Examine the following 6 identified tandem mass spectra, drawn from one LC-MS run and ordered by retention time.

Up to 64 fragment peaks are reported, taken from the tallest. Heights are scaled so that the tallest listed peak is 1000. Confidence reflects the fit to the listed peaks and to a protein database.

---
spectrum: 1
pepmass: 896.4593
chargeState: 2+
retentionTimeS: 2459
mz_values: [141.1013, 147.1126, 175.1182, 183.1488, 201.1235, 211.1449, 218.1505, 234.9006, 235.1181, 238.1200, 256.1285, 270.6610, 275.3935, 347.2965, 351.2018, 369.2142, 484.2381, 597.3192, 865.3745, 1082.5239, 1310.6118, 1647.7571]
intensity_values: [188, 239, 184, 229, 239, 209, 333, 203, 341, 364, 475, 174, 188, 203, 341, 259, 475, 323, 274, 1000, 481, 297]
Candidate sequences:
#1 LPASIDLPHDATVEDAK - fairly high
Bond coverage: 7 of 16
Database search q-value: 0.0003
Precursor neutral mass: 1790.904 Da
Fragment annotation: y_1 (147.11); a_2 (183.15); y_2-NH3 (201.12); b_2 (211.14); y_2 (218.15); internal PH (235.12); internal PAS-H2O (238.12); internal PAS (256.13); b_4-H2O (351.20); b_4 (369.21); internal PASID (484.24); b_6 (597.32); y_10 (1082.52); y_12 (1310.61)

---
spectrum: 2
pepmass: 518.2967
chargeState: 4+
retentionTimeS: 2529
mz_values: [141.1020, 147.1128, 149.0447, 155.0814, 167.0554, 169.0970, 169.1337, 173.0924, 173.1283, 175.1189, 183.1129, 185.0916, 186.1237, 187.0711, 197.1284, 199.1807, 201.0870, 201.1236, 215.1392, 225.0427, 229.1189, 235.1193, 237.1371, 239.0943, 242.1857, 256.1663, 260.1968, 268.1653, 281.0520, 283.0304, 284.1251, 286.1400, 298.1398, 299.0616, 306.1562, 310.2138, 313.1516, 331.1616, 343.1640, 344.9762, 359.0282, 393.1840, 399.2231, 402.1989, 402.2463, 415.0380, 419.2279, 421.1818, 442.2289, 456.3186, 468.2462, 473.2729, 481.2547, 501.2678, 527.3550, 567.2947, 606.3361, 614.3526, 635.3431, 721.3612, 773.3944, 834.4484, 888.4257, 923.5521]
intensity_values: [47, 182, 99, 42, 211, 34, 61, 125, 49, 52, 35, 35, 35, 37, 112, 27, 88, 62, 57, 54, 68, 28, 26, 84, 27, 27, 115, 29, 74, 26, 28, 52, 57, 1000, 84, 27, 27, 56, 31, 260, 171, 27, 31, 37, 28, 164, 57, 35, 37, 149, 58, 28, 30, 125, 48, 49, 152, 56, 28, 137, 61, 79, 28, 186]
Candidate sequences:
#1 SKDAVIIDPAHPAEVAPVLK - fairly high
Bond coverage: 9 of 19
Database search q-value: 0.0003
Precursor neutral mass: 2069.158 Da
Fragment annotation: y_1 (147.11); y_2-H2O (242.19); y_2 (260.20); internal VAP (268.17); internal DPA (284.13); internal DAV (286.14); internal PAE (298.14); internal PAH (306.16); internal PVL (310.21); b_3-H2O (313.15); b_3 (331.16); internal DAVI (399.22); b_4 (402.20); internal DPAH (421.18); y_4 (456.32); internal PAEVA (468.25); a_5 (473.27); b_5 (501.27); y_5 (527.36); b_6 (614.35); y_9 (923.55)

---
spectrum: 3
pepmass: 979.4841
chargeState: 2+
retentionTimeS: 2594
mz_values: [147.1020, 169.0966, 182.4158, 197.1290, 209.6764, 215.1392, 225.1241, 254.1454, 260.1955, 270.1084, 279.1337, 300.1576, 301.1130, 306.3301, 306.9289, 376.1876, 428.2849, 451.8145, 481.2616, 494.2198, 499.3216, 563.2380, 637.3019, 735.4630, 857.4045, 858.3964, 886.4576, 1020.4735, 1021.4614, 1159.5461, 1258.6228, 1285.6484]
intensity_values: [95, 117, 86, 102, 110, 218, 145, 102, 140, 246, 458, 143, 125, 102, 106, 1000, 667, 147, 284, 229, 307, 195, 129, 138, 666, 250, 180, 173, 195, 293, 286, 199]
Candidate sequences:
#1 ELGETVAVTGDGTNDAPALK - fairly high
Bond coverage: 7 of 19
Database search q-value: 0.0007
Precursor neutral mass: 1956.954 Da
Fragment annotation: a_2 (215.14); b_2-H2O (225.12); y_2 (260.20); b_3 (300.16); internal NDA (301.11); y_4 (428.28); y_5 (499.32); y_9 (886.46); y_12 (1159.55); y_13 (1258.62)

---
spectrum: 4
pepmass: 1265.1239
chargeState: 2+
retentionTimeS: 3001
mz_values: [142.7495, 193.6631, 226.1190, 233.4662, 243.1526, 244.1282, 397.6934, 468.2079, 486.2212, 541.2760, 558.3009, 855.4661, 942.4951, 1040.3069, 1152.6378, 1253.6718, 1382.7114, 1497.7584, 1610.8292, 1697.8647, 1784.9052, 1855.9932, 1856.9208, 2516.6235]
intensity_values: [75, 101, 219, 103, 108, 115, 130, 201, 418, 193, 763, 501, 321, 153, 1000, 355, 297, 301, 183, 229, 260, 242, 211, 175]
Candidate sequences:
#1 [Acetyl]-ADKESTASSIDETPISPSLPNTAR - fairly high
Bond coverage: 11 of 23
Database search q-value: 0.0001
Precursor neutral mass: 2528.233 Da
Fragment annotation: internal DK (244.13); b_4-H2O (468.21); b_4 (486.22); y_5-NH3 (541.28); y_5 (558.30); y_8 (855.47); y_9 (942.50); y_11 (1152.64); y_12 (1253.67); y_13 (1382.71); y_14 (1497.76); y_15 (1610.83); y_16 (1697.86); y_17 (1784.91)

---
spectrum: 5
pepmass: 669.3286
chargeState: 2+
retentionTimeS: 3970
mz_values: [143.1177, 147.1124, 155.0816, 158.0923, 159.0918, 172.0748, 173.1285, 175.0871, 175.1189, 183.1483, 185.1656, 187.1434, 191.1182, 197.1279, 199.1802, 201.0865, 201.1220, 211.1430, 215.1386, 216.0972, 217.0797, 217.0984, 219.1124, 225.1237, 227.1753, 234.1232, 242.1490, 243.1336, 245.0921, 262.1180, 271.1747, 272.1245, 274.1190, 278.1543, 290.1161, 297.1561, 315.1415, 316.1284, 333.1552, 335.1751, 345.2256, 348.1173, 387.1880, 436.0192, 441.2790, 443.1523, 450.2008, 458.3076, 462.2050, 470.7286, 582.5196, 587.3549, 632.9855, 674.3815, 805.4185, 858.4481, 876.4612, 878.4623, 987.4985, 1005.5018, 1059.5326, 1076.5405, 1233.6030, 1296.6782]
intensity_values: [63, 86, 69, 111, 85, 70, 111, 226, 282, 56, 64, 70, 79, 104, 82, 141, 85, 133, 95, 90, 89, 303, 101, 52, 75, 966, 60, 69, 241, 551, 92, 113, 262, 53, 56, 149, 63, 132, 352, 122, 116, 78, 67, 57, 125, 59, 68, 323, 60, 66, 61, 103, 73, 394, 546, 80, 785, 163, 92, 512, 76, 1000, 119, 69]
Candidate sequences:
#1 NFAEAMSELGIR - high
Bond coverage: 9 of 11
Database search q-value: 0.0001
Precursor neutral mass: 1336.643 Da
Fragment annotation: y_1-NH3 (158.09); y_1 (175.12); internal FA-CO (191.12); internal AE (201.09); internal EL-CO (215.14); internal SE (217.08); internal FA (219.11); internal EL-H2O (225.12); a_2 (234.12); internal EL (243.13); b_2-NH3 (245.09); b_2 (262.12); y_2-NH3 (271.17); internal AEA (272.12); internal AMS (290.12); b_3-H2O (315.14); b_3-NH3 (316.13); b_3 (333.16); y_3 (345.23); internal SELG (387.19); y_4-NH3 (441.28); y_4 (458.31); y_5 (587.35); y_6 (674.38); y_7 (805.42); y_8-H2O (858.45); y_8 (876.46); y_9-H2O (987.50); y_9 (1005.50); y_10 (1076.54)

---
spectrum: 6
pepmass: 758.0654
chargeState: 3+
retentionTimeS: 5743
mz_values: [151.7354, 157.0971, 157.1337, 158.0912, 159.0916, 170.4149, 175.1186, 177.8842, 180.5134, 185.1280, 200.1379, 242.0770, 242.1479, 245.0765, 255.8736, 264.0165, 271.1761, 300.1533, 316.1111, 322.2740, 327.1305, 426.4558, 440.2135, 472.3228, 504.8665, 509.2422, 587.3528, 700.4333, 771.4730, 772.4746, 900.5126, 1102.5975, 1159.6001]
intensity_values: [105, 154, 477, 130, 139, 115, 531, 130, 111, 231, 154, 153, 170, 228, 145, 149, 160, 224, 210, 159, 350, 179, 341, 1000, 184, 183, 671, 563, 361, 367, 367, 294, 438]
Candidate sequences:
#1 ALSPDNLFVGVGSDEAIDALLR - fairly high
Bond coverage: 8 of 21
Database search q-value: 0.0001
Precursor neutral mass: 2271.174 Da
Fragment annotation: internal VG (157.10); a_2 (157.13); y_1-NH3 (158.09); y_1 (175.12); b_2 (185.13); internal DE (245.08); y_2-NH3 (271.18); internal AID (300.15); internal DEA (316.11); internal PDN (327.13); internal PDNL (440.21); y_4 (472.32); y_5 (587.35); y_6 (700.43); y_7 (771.47); y_8 (900.51); y_11 (1159.60)

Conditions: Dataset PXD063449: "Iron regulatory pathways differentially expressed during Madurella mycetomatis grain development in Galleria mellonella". Sample species: Madurella mycetomatis. Mycelia grown 7 days in iron-deplete medium, ground in liquid nitrogen, SDS lysis, FASP tryptic digest; 250 ng peptides on Dionex RSLCnano with Q Exactive, 2 h 13 min gradient, Top15 DDA; Proteome Discoverer search. Sample details: strain: MM55; material: mycelia; treatment: iron limitation; time: 7 days; medium: iron-deplete yeast nitrogen base with glucose and glutamine, pH 6.5; extract: SDS lysate, FASP tryptic digest. enzyme=trypsin. Mass spectrometer: Q Exactive. Fragmentation method: HCD.